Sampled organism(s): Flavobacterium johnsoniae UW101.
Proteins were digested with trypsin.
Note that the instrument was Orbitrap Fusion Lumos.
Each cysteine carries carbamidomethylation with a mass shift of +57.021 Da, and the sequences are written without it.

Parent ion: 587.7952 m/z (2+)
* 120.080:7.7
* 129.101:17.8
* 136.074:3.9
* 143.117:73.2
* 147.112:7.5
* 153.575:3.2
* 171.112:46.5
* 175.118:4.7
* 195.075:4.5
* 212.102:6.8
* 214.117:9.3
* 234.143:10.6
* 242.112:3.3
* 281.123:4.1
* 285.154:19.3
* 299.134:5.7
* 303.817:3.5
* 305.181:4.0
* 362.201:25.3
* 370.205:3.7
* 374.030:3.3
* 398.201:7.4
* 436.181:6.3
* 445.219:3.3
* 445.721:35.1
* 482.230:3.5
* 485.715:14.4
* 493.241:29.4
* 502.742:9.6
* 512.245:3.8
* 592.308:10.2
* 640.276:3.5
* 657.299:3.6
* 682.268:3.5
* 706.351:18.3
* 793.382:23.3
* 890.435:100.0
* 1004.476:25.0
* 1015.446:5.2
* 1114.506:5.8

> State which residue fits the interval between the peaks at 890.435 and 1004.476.
Delta = 114.041; match: asparagine (N) (residue mass 114.043).

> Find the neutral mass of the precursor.
By the relation M = (m/z − 1.00728) × 2, M is 1173.576 Da.

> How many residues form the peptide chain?
It contains 12 residues.

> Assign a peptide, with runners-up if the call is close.
AVNPSNVMGASK
Confidence: almost certain, 99%

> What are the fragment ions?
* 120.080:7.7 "?"
* 129.101:17.8 "y1-H2O+"
* 136.074:3.9 "?"
* 143.117:73.2 "a2+"
* 147.112:7.5 "y1+"
* 153.575:3.2 "?"
* 171.112:46.5 "b2+"
* 175.118:4.7 "?"
* 195.075:4.5 "?"
* 212.102:6.8 "NP internal"
* 214.117:9.3 "VN internal"
* 234.143:10.6 "y2+"
* 242.112:3.3 "?"
* 281.123:4.1 "NPS-H2O internal"
* 285.154:19.3 "b3+"
* 299.134:5.7 "NPS internal"
* 303.817:3.5 "?"
* 305.181:4.0 "y3+"
* 362.201:25.3 "y4+"
* 370.205:3.7 "?"
* 374.030:3.3 "?"
* 398.201:7.4 "VNPS internal"
* 436.181:6.3 "?"
* 445.219:3.3 "?"
* 445.721:35.1 "y9++"
* 482.230:3.5 "?"
* 485.715:14.4 "?"
* 493.241:29.4 "y5+"
* 502.742:9.6 "y10++"
* 512.245:3.8 "?"
* 592.308:10.2 "y6+"
* 640.276:3.5 "?"
* 657.299:3.6 "?"
* 682.268:3.5 "?"
* 706.351:18.3 "y7+"
* 793.382:23.3 "y8+"
* 890.435:100.0 "y9+"
* 1004.476:25.0 "y10+"
* 1015.446:5.2 "?"
* 1114.506:5.8 "?"

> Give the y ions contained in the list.
y1, y2, y3, y4, y5, y6, y7, y8, y9 and y10.

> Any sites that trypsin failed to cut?
The peptide contains none.